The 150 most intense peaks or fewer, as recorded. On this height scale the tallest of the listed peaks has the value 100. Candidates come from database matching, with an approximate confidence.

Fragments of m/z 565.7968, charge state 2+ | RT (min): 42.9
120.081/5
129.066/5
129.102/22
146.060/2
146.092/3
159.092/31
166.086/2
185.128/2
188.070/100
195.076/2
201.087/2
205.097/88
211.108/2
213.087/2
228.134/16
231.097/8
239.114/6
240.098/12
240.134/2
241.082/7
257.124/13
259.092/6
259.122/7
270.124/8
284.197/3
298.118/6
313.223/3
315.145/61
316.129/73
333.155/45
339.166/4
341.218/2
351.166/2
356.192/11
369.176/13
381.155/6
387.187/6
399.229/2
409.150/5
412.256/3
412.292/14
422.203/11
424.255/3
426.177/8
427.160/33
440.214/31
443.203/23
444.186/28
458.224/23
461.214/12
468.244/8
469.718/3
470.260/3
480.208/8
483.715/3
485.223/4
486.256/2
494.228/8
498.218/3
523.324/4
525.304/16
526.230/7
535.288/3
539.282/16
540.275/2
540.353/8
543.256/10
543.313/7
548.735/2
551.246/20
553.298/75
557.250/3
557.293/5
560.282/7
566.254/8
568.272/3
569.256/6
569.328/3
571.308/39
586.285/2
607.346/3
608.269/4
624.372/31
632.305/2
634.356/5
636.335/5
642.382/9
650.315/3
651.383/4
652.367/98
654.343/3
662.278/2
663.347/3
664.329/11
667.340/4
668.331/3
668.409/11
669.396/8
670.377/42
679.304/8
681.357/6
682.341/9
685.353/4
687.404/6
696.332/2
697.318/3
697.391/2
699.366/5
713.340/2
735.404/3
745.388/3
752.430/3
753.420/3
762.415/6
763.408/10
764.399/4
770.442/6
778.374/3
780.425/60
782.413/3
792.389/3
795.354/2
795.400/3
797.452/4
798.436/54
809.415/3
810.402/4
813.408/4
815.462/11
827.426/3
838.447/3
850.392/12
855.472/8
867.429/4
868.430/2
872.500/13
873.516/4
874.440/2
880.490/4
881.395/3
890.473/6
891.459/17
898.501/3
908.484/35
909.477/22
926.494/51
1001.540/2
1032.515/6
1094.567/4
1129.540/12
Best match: EEKAIVQQW
Match confidence: high
Mods: none
Chemical formula: C51H79N13O16
Matched intensity: 58%
Backbone bonds with an ion: 8 of 8
Protein match: Eukaryotic translation elongation factor 1 epsilon-1 (EEF1E1, O43324)
Position in protein: 66-74
Taxon: Homo sapiens
Neutral mass: 1129.579 Da
Annotated peaks: b6-18 652.367, y1 205.097, b5-18 553.298, y2-17 316.129, y2-18 315.145, b7-18 780.425, b7 798.436, b8 926.494, y2 333.155, b6 670.377, b5 571.308, b8-18 908.484, b4-18 440.214, immonium W 159.092, y3-17 444.186, b4 458.224, y3-18 443.203, internal-VQ 228.134, internal-KAIV 412.292, b3-18 369.176, internal-QQ 257.124, y7 872.500, y3 461.214, internal-VQQ 356.192, y4-17 543.256, a6 642.382, a2 231.097, y7-17 855.472, y4 560.282, a5 543.313, b2-18 241.082, b3 387.187, a7 770.442, b2 259.092, internal-AIV 284.197, internal-AIVQ 412.256, internal-KAI 313.223, a8 898.501, internal-IVQ 341.218, internal-AI 185.128, y8 1001.540

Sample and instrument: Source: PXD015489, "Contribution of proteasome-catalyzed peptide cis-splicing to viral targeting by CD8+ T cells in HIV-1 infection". Taxonomy: Homo sapiens. Experimental condition: strain: C8166; material: T cell line cells; treatment: uninfected; extract: HLA class I-bound peptides (W6/32 immunoprecipitation). There was no protease digestion in this experiment. MS/MS acquired on Orbitrap Fusion Lumos.